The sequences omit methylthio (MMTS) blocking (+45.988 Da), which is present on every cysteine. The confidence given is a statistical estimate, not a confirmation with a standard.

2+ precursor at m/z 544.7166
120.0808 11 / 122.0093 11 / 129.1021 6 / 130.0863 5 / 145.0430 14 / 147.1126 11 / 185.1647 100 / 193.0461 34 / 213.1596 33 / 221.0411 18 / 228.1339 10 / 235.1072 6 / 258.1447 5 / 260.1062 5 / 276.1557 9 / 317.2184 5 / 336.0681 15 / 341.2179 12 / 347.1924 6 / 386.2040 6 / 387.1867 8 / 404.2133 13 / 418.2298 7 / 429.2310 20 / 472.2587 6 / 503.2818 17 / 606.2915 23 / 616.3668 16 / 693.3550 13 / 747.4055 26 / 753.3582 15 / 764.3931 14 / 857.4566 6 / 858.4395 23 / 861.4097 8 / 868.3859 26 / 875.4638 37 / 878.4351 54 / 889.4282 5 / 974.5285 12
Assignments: 147.1126 -> y1 +K, 276.1557 -> y2 +E, 347.1924 -> y3 +A, 418.2298 -> y4 +A, 606.2915 -> y6 +GM, 753.3582 -> y7 +F, 868.3859 -> y8 +D, 221.0411 -> b2 +CA, 336.0681 -> b3 +D, 129.1021 -> y1-H2O, 130.0863 -> y1-NH3, 258.1447 -> y2-H2O, 122.0093 -> a1, 193.0461 -> a2, 260.1062 -> int GMA, 120.0808 -> imm F
Possible identities: {"CADFGMAAEK": "high"}
Chemical formula: C44H69N11O15S3
Monoisotopic mass: 1087.4137 Da
Bonds covered: 7 of 9
Protein match: Propionyl-CoA carboxylase beta chain, mitochondrial (Pccb, P07633)
Protein's organism: Rattus norvegicus
Measured neutral mass: 1087.419 Da
Order not shown by the fragments: C1-A2, G5-M6

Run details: The sample is from Rattus norvegicus. The digestion used trypsin. Instrument: Orbitrap Exploris 480; fragmentation: HCD.